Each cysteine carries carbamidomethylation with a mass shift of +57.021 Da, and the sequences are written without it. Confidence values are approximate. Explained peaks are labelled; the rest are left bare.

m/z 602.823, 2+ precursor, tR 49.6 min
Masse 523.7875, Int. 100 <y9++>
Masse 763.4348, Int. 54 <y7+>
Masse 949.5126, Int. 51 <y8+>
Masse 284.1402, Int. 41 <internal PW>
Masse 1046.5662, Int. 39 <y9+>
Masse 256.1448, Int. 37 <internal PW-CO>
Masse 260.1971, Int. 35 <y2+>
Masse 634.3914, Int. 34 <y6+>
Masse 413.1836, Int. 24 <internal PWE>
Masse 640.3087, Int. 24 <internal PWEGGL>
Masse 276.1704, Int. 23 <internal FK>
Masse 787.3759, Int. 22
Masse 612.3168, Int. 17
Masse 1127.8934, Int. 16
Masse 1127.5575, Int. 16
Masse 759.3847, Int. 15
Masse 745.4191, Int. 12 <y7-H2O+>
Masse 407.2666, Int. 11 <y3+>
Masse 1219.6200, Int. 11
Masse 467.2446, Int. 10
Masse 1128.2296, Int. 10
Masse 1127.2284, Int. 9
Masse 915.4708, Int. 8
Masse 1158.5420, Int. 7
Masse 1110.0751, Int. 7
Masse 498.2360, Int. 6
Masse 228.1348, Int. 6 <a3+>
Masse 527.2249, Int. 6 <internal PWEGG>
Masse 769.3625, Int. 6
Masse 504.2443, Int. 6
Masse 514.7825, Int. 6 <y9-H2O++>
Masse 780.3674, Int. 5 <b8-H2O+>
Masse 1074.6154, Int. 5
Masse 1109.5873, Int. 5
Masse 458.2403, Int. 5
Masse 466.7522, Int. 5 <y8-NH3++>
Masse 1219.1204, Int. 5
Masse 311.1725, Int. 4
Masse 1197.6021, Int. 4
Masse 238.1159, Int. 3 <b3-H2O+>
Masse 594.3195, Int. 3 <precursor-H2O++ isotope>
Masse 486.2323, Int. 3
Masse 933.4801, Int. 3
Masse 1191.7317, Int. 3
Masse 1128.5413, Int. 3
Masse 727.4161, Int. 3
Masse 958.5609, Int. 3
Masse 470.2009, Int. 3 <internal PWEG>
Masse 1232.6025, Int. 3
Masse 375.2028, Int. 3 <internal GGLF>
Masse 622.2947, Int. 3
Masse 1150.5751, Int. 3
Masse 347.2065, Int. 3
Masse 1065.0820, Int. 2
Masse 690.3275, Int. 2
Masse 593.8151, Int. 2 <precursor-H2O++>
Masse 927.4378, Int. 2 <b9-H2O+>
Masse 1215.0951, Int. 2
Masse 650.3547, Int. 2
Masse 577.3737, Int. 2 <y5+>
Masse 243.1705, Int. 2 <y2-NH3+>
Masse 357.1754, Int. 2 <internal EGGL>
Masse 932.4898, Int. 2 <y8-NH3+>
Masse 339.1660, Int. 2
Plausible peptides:
1. GTPWEGGLFKL, 99%
Intensity explained: 70%; Backbone bonds with an ion: 7 of 10

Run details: The sample under study is from Homo sapiens. Experimental condition: run type: fraction series; material: cell lysate tryptic digest; method: 2D SCX-RP UHPLC-MS/MS, short gradients; fraction: SCX 50 mM salt step. These are HCD spectra.